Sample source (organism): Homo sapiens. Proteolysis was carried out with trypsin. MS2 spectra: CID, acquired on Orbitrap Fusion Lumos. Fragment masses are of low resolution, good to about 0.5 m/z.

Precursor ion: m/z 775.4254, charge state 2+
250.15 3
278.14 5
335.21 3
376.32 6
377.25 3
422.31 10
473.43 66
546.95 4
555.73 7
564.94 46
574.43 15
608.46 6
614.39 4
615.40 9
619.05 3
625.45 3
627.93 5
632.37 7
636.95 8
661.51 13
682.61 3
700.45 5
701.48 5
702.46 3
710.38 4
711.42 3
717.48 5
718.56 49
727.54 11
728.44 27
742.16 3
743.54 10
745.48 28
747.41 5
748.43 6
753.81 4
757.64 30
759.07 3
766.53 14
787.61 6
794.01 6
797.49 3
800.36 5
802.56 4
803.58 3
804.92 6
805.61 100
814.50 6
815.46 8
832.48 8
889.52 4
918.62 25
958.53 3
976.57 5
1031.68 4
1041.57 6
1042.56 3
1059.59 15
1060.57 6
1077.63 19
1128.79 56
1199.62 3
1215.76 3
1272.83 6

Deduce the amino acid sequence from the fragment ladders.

For the precursor at m/z 775.4254 in charge state 2+, the neutral mass is 1548.836 Da.

y fragments, read from the C-terminus, starting with one water and one proton (19.018):
y1 376.32: +357.30 = K(+229.16)
y2 473.43: +97.11 = P
y3 574.43: +101.00 = T
y4 661.51: +87.08 = S
y5 718.56: +57.05 = G
y6 805.61: +87.05 = S
y7 918.62: +113.01 = L/I
y8 1031.68: +113.06 = L/I
y9 1128.79: +97.11 = P
y10 1215.76: +86.97 = S
y11 1272.83: +57.07 = G
Subtract the last y ion from the whole peptide (MH+): 277.01 = a gap that could be N + Y

b-ion series, N-terminus onward, starting at 1.007 (a proton):
b2 278.14: +277.13 = a gap that could be N + Y
b3 335.21: +57.07 = G
b4 422.31: +87.10 = S
b6 632.37: +210.06 = a gap that could be L/I + P
b7 745.48: +113.11 = L/I
b8 832.48: +87.00 = S
b9 889.52: +57.04 = G
b10 976.57: +87.05 = S
b11 1077.63: +101.06 = T
Between the last b ion and the whole peptide (MH+ - H2O): 454.20 = a gap that could be K(+229.16) + P

So far the sequence reads [277.13 Da]GSPLLSGSTPK(+229.16), with masses in place of the unread parts. L is written for L/I.

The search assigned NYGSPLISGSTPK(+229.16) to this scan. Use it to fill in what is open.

277.13 = NY (calculated 277.106)
Calculated mass 1548.835 Da; observed 1548.836 Da.

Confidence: confident, 99%
Fragment annotation:
- a2, 250.15
- b2, 278.14
- b3, 335.21
- y1, 376.32
- b4, 422.31
- y2, 473.43
- y9²⁺, 564.94
- y3, 574.43
- y10²⁺, 608.46
- b6-H2O, 614.39
- b6-NH3, 615.40
- b6, 632.37
- y11²⁺, 636.95
- y4, 661.51
- y5-H2O, 700.45
- y5-NH3, 701.48
- y5-NH3 iso1, 702.46
- a7, 717.48
- y5, 718.56
- b7-H2O, 727.54
- b7-NH3, 728.44
- b7, 745.48
- parent-H2O²⁺, 766.53
- y6-H2O, 787.61
- y6, 805.61
- b8-H2O, 814.50
- b8-NH3, 815.46
- b8, 832.48
- b9, 889.52
- y7, 918.62
- b10-H2O, 958.53
- b10, 976.57
- y8, 1031.68
- b11-H2O, 1059.59
- b11, 1077.63
- y9, 1128.79
- y10, 1215.76
- y11, 1272.83